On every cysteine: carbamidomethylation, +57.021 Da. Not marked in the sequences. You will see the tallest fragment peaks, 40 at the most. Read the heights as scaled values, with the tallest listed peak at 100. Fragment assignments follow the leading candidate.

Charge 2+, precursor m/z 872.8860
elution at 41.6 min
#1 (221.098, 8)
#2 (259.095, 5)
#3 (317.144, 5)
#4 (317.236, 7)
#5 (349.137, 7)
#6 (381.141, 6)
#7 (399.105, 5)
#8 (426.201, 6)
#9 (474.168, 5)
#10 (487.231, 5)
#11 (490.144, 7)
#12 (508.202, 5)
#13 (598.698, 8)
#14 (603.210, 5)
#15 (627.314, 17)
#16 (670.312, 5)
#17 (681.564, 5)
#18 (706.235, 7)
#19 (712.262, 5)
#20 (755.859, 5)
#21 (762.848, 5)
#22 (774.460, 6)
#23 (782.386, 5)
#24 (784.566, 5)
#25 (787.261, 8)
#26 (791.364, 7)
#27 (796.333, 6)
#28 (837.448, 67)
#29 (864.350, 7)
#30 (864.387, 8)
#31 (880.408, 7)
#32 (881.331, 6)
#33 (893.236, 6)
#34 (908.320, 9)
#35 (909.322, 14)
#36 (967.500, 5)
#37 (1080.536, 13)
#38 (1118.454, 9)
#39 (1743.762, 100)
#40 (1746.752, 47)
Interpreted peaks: y5 = 627.314, y13(2+) = 762.848, y14(2+) = 791.364, y7 = 837.448, precursor-NH3(2+) = 864.387, b8 = 908.320, y9 = 1080.536, b10 = 1118.454
Possible sequences:
1. YGGEEEDQPIYM[Oxidation]AVK (0.90)
Molecular formula: C76H113N17O28S
Calculated mass: 1743.7662 Da
Precursor error: -5.0 ppm
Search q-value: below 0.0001
Organism: Bos taurus
Stretches of unproven order: G3-E6, D7-Q8, P9-I10, Y11-K15

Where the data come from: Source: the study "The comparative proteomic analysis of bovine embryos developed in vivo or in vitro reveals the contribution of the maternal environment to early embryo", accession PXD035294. The sample analysed here came from Bos taurus. The sample: material: pool of 4 embryos; time: 4-6 cell stage. Enzyme: trypsin. Acquired on timsTOF.